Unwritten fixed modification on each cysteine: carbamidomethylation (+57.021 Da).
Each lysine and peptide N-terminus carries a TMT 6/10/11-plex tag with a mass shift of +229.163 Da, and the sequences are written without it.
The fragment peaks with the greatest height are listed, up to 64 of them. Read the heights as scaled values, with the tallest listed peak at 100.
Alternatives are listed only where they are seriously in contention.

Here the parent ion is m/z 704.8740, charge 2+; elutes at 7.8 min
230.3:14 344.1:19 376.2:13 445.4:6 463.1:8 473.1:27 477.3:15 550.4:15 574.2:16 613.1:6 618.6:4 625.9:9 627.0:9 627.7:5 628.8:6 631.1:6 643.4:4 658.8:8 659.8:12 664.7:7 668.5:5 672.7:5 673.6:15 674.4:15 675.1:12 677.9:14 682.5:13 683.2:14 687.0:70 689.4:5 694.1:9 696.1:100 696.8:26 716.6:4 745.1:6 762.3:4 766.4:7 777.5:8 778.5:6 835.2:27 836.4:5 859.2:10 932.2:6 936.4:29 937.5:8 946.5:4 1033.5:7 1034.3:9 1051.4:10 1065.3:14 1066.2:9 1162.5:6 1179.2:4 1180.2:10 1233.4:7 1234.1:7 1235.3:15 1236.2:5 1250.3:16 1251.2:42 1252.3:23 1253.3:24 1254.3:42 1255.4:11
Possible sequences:
1) NETGNNSSK (confident)
Mass error: -1.8 ppm | Share of listed intensity explained: 37% | Backbone bonds with an ion: 8 of 8 | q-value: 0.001 | Organism: Mus musculus | Measured neutral mass: 1407.733 Da | Residues whose order the peaks leave open: none
Interpreted peaks:
- 696.1: p-H2O²⁺
- 936.4: y(7)
- 473.1: b(2)
- 835.2: y(6)
- 344.1: b(1)
- 574.2: b(3)
- 550.4: y(3)
- 1065.3: y(8)
- 376.2: y(1)
- 859.2: b(6)
- 1066.2: y(8) iso1
- 463.1: y(2)
- 937.5: y(7) iso1
- 1033.5: b(8)
- 631.1: b(4)
- 613.1: b(4)-H2O
- 745.1: b(5)
- 836.4: y(6) iso1
- 946.5: b(7)

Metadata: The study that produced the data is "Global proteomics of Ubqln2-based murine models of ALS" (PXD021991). Species listed for the study: Homo sapiens and Mus musculus. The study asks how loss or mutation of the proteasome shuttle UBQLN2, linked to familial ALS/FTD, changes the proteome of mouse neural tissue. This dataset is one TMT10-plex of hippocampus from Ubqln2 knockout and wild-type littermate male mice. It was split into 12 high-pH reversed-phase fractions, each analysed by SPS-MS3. Experimental condition: material: hippocampus; tmt channels: Ubqln2 knockout and wild type littermates mixed; method: TMT10-plex SPS-MS3, Orbitrap Fusion; fraction: 9. Proteolytic enzyme: trypsin. Fragmentation mode: CID. Fragment masses are of low resolution, good to about 0.5 m/z.